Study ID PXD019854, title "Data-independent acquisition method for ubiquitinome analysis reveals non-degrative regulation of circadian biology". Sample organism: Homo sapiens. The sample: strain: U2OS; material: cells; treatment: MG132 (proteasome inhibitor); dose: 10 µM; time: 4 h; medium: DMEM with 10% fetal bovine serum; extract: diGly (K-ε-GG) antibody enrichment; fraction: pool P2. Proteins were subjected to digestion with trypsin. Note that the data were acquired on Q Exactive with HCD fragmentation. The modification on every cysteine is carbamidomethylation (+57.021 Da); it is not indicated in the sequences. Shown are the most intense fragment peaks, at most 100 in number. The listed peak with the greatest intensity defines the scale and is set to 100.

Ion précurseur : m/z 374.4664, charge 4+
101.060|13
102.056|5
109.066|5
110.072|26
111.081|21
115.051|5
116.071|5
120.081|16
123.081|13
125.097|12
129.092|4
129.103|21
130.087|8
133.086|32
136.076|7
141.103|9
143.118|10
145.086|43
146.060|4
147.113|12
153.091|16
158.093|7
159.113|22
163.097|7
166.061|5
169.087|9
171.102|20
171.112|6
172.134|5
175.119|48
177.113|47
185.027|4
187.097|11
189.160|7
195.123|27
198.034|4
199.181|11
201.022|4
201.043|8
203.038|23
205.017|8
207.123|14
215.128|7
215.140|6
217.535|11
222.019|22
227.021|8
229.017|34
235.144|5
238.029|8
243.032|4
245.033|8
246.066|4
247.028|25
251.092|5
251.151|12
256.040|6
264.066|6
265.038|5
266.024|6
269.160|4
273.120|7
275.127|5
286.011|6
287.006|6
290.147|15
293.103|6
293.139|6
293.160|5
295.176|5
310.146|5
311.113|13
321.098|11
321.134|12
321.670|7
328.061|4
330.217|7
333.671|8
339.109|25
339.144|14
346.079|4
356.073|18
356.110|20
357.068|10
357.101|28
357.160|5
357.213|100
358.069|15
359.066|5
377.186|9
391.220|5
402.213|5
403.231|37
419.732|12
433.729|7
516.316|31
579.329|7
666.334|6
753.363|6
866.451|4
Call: GK(gg)THSQLLIIDR
Estimated confidence: 99%
Next best: nothing close
Modifications: a diglycine remnant of ubiquitin on K2
Precursor error: +3.4 ppm
Intensity explained: 15%
Protein: Syntaxin-binding protein 3 (STXBP3, O00186)
Species: Homo sapiens
Ions assigned: 110.072: immonium H | 158.093: y1-NH3 | 175.119: y1 | 273.120: y2-NH3 | 290.147: y2 | 377.186: b6^2 | 403.231: y3 | 433.729: b7^2 | 516.316: y4 | 753.363: b6 | 866.451: b7